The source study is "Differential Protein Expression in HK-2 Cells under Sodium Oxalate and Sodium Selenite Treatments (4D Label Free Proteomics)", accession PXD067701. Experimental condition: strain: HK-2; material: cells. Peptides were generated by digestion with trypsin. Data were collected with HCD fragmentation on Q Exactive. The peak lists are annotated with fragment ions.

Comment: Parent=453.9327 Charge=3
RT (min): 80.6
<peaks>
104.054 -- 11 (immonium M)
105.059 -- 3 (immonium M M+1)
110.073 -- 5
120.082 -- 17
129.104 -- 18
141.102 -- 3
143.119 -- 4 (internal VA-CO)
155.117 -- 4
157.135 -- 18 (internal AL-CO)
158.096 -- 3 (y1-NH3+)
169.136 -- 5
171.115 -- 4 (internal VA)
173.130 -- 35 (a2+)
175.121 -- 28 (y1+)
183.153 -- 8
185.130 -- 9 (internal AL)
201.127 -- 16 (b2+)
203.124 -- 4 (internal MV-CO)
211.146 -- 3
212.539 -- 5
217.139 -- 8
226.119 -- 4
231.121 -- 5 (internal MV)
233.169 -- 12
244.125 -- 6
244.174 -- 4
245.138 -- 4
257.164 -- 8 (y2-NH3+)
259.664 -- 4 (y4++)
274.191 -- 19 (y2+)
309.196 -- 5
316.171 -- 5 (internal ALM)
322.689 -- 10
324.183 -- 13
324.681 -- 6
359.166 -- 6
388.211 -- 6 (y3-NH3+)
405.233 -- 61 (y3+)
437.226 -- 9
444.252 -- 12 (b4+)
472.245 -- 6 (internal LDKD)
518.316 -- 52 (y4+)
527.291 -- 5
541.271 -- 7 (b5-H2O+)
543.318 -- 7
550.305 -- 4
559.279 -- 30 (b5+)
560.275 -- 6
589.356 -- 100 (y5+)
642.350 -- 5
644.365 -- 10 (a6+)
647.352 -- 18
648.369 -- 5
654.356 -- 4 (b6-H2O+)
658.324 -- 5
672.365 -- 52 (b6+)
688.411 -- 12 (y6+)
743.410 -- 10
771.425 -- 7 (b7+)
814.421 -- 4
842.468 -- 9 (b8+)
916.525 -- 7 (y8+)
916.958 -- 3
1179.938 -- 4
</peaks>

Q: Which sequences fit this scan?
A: SLDKDIVALMVR
Confidence: firm, 99%
Lower-ranked matches: n/a

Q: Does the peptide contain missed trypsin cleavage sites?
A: Yes, 1; the enzyme did not cut after K4.

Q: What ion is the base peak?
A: Peak at m/z 589.356, assigned y5+: the last 5 residues (ALMVR), charge 1+.